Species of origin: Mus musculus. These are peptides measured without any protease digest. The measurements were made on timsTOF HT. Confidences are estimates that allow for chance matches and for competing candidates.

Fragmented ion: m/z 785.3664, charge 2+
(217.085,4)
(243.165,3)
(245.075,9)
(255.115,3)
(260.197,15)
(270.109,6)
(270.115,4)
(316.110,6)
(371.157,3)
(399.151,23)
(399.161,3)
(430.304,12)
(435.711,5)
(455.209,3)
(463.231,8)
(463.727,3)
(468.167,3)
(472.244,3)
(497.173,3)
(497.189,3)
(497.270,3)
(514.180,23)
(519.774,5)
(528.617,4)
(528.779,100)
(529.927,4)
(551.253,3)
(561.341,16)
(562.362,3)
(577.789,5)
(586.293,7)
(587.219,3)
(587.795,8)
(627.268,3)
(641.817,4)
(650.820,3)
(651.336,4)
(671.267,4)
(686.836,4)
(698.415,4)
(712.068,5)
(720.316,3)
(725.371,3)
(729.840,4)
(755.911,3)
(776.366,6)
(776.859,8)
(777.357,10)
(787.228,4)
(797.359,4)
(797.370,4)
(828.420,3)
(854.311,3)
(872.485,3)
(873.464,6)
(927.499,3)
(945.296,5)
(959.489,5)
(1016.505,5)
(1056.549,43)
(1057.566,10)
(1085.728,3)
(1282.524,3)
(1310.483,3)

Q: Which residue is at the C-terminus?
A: Residue: leucine or isoleucine (L/I).

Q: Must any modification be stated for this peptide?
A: Yes (cyclisation to pyroglutamate on the N-terminus).

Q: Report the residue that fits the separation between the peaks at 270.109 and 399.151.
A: The gap equals 129.042 and corresponds to glutamate (E), which has a residue mass of 129.043.

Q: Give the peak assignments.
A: internal-ED 245.075 | y2 260.197 | b3 270.109 | a4 371.157 | b4 399.151 | internal-SSSH 399.161 | y4 430.304 | b5 514.180 | y10-H2O(2+) 519.774 | y10(2+) 528.779 | y5 561.341 | y11-NH3(2+) 577.789 | y11(2+) 586.293 | y12-H2O(2+) 641.817 | y12(2+) 650.820 | y6 698.415 | y14(2+) 729.840 | p-H2O(2+) 776.366 | p-NH3(2+) 776.859 | p-NH3(2+)+i 777.357 | b9-H2O 854.311 | y9 959.489 | y10 1056.549

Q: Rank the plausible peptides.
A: [Gln->pyro-Glu]-QSAEDPSSSHMGIKI [99%]

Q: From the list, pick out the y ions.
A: y2, y4, y5, y6, y9, y10, y11, y12 and y14.

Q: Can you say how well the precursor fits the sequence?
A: The m/z should be 785.3643 in theory, so the error is +2.7 ppm.